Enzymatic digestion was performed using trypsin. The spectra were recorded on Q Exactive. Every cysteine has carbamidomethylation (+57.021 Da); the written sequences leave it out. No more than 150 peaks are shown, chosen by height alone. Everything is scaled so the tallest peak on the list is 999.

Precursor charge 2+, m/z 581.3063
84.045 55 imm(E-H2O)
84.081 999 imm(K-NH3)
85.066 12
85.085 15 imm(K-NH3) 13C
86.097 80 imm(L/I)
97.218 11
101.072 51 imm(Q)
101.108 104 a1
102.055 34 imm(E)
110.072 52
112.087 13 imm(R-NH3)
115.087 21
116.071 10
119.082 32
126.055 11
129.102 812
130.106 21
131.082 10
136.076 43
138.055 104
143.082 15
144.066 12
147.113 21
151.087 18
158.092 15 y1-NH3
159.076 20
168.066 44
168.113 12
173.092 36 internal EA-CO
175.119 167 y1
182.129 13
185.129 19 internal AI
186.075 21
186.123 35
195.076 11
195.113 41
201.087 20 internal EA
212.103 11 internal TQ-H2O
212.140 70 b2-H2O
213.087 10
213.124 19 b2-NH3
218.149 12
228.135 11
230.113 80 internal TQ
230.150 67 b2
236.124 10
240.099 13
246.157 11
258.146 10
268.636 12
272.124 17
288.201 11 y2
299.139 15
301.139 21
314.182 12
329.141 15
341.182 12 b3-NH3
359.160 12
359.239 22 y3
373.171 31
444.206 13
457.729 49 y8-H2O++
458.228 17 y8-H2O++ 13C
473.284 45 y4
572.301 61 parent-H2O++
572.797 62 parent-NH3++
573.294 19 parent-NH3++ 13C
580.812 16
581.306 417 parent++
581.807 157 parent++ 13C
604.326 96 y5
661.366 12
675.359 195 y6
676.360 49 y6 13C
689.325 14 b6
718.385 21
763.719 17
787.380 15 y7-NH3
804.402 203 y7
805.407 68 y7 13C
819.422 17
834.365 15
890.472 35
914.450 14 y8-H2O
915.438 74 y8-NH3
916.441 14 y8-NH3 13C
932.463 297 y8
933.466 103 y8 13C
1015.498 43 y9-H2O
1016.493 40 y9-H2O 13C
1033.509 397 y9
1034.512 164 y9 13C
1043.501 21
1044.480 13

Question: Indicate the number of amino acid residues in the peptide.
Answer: 10 amino acid residues.

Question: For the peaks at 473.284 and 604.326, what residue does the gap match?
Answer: The spacing of 131.042 matches methionine (M), whose residue mass is 131.040.

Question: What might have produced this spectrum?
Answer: KTQEAMNAIR
Confidence in the match: 99%

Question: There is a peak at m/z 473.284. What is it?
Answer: Identity of m/z 473.284: y4 - the last 4 residues (NAIR), charge 1+.

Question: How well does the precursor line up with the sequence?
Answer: Calculation gives m/z 581.3059, hence an error of +0.7 ppm.